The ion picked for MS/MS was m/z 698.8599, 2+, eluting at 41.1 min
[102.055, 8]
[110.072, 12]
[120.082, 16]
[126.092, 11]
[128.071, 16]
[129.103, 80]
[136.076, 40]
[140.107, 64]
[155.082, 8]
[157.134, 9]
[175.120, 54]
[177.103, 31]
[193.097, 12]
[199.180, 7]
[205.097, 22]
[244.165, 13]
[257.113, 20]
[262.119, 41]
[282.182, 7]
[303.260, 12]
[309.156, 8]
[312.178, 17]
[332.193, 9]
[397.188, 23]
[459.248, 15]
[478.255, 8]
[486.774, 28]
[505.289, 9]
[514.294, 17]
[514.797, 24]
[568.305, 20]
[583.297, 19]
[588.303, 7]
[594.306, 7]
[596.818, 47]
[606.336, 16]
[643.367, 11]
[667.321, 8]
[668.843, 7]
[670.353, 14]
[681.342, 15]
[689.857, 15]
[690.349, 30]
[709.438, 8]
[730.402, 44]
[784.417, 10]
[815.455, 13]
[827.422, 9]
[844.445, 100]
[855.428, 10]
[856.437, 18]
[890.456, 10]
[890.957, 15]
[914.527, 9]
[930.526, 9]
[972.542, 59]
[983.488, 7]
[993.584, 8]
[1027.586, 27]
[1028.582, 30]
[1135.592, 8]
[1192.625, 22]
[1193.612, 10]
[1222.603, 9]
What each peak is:
y1 +R 175.120
y2 +H 312.178
y3 +F 459.248
y4 +K(prop) 643.367
y5 +S 730.402
y6 +N 844.445
y7 +K 972.542
y7++ 486.774
y8++ +Y 568.305
y9 +G 1192.625
y9++ 596.818
y10++ +F 670.353
b2 +GF 205.097
b3 +G 262.119
b6 +YKN 667.321
b10 1222.603
y6-NH3 827.422
y7-NH3++ 478.255
y9-NH3++ 588.303
a2 177.103
precursor-H2O++ 689.857
precursor-NH3++ 690.349
imm. H 110.072
imm. F 120.082
imm. Y 136.076
Candidate: GFGYKNSK(prop)FHR (fairly high, 90%)
PTMs: propionylation on K8
Calculated monoisotopic mass: 1395.7048 Da
Precursor error: +0.3 ppm
Explained intensity: 53%
Cleavages seen: 10 of 10

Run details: Taxonomy: Homo sapiens. The sample: strain: U2OS; material: cells (histone gel bands from total extract). Peptides were generated by digestion with trypsin. The spectra come from Q Exactive HF, and fragmentation was by HCD.